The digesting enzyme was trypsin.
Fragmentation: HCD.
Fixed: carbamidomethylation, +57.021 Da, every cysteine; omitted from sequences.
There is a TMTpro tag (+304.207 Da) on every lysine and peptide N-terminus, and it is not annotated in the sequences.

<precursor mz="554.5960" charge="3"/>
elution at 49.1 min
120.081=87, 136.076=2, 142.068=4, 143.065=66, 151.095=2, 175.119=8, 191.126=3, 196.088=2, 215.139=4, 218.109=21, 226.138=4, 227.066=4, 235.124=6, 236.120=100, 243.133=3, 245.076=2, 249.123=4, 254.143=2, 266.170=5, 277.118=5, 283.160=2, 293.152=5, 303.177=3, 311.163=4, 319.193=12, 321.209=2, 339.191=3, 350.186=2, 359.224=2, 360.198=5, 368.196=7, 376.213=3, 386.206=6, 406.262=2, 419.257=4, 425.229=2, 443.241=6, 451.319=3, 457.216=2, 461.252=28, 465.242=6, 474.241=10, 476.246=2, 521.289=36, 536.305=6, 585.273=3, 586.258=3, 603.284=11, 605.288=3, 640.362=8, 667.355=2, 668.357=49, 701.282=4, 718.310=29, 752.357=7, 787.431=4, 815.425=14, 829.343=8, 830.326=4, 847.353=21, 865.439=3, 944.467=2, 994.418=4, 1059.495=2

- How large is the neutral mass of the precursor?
  M = (m/z − 1.00728) × 3 = 1660.766 Da.

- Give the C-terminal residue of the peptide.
  The residue is arginine (R).

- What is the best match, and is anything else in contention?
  {"TDFFEDENGQR": "secure"}

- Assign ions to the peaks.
  imm(F): 120.081
y1: 175.119
internal ED-H2O: 227.066
internal ED: 245.076
internal FE-CO: 249.123
internal FE: 277.118
y2: 303.177
y3: 360.198
b1: 406.262
y4-NH3: 457.216
y4: 474.241
b2: 521.289
y5-H2O: 585.273
y5-NH3: 586.258
y5: 603.284
a3: 640.362
b3: 668.357
y6-NH3: 701.282
y6: 718.310
a4: 787.431
b4: 815.425
y7-H2O: 829.343
y7-NH3: 830.326
y7: 847.353
b5: 944.467
y8: 994.418
b6: 1059.495

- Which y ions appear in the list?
  y1, y2, y3, y4, y5, y6, y7 and y8.

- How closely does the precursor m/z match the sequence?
  By calculation the m/z is 554.5957, which means an error of +0.5 ppm.